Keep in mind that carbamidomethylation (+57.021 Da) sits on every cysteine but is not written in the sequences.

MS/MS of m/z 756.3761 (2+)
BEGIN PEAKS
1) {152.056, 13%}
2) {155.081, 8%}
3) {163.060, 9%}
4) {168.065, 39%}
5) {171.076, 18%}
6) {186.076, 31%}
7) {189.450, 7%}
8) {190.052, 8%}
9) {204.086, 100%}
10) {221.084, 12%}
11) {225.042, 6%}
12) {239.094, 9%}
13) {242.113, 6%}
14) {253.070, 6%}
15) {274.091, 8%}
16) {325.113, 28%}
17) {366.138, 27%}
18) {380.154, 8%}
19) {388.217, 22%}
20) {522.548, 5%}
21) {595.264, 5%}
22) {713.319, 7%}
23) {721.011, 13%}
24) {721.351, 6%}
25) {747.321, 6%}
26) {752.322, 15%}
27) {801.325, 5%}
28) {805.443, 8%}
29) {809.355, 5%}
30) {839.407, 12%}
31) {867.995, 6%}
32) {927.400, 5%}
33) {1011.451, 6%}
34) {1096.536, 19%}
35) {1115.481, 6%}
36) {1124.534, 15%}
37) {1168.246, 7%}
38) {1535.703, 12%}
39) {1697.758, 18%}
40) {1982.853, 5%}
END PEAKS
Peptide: SKATYVNSQATGER
Est. probability: 60%
Measured neutral mass: 1510.738 Da
Peak labels:
* 388.217 = b4
* 1124.534 = y10

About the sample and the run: Digestion was done with trypsin. Fragmentation: HCD.